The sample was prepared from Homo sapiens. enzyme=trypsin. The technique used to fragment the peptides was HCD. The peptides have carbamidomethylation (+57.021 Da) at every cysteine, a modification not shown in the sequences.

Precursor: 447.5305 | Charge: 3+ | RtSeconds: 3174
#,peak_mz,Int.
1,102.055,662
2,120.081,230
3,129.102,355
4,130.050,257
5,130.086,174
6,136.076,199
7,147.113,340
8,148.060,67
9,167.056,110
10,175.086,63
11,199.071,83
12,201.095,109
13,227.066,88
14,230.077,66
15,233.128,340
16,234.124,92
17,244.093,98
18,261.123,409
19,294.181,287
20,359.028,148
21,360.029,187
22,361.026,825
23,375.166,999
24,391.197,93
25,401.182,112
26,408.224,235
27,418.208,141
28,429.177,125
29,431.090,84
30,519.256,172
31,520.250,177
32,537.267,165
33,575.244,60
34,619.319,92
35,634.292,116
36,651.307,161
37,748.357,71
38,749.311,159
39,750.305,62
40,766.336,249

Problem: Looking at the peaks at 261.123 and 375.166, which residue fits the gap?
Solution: The residue mass of asparagine (N) is 114.043, which matches the gap of 114.043.

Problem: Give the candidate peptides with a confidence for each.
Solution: PYNAEDNENFK
ID confidence: near certain, 99%

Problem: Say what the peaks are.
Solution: immonium E = 102.055, immonium F = 120.081, y1-H2O = 129.102, y1-NH3 = 130.086, immonium Y = 136.076, y1 = 147.113, int(DN) = 230.077, a2 = 233.128, int(NE) = 244.093, b2 = 261.123, y2 = 294.181, b3 = 375.166, y3-NH3 = 391.197, y3 = 408.224, b4-NH3 = 429.177, y4-H2O = 519.256, y4 = 537.267, b5 = 575.244, y5 = 651.307, y6-NH3 = 749.311, y6 = 766.336

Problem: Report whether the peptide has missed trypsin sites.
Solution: No missed sites.

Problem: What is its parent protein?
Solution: CXXC motif containing zinc binding protein (CZIB, Q9NWV4), residues 85 to 95.

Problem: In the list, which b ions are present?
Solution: b2, b3 and b5.

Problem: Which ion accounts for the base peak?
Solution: m/z 375.166, ion b3, the first 3 residues (PYN), charge 1+.